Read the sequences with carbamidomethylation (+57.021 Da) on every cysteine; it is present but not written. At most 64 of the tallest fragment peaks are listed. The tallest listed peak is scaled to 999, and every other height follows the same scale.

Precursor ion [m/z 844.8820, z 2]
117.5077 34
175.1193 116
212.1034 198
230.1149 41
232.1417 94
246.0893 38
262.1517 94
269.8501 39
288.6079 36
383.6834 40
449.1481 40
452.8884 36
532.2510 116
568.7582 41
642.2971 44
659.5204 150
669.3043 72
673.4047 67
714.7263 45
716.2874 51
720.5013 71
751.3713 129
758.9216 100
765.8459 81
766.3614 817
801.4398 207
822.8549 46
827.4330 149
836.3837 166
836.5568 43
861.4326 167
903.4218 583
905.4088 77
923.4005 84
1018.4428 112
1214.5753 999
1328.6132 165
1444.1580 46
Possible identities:
* GTAMNPVDHPHGGGEGR 0.99
Modified residues: none | Calculated monoisotopic mass: 1687.7485 Da | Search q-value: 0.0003 | Order not shown by the fragments: G1-T2, P6-V7, G12-E15
Peak identities:
175.1193: y1
212.1034: b3-H2O
230.1149: b3
232.1417: y2
246.0893: int MN
383.6834: y8^2+
532.2510: y6
669.3043: y7
765.8459: y15^2+
766.3614: y8
836.3837: parent-NH3^2+
903.4218: y9
905.4088: b9-H2O
923.4005: b9
1018.4428: y10
1214.5753: y12
1328.6132: y13

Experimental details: The sample under study is from Enterobacter cloacae. Enzyme: trypsin. Acquired on Q Exactive Plus. Peaks come from MaxQuant's processed lists, in which most multiply charged fragments are given as 1+.